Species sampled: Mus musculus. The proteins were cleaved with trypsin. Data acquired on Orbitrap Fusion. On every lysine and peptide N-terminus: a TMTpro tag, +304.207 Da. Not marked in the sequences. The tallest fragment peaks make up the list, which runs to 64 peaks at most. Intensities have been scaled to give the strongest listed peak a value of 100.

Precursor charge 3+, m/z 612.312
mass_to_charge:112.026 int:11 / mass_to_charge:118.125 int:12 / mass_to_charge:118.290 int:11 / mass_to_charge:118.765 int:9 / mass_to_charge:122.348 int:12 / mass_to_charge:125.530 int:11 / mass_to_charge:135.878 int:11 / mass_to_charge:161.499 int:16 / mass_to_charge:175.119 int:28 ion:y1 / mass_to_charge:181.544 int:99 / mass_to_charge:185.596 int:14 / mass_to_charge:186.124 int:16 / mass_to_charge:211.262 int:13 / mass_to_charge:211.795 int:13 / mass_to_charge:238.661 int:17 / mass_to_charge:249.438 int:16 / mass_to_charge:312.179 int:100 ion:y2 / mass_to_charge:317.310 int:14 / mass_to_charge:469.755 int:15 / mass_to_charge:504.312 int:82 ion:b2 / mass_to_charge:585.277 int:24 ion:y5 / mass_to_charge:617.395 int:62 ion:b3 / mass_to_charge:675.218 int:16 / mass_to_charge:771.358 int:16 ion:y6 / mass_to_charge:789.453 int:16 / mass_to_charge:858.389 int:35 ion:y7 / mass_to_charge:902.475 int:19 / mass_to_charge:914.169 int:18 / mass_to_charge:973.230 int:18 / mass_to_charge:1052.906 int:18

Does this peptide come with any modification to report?
Yes: oxidation on M4.

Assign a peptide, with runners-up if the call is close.
AQIM[Oxidation]NVSWSADHR [99%]

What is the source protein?
Lipoamide acyltransferase component of branched-chain alpha-keto acid dehydrogenase complex, mitochondrial (Dbt, P53395), residues 441 to 453.

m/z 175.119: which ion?
The peak at m/z 175.119 comes from y1, that is, the last residue (R), charge 1+.

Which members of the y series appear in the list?
y1, y2, y5, y6 and y7.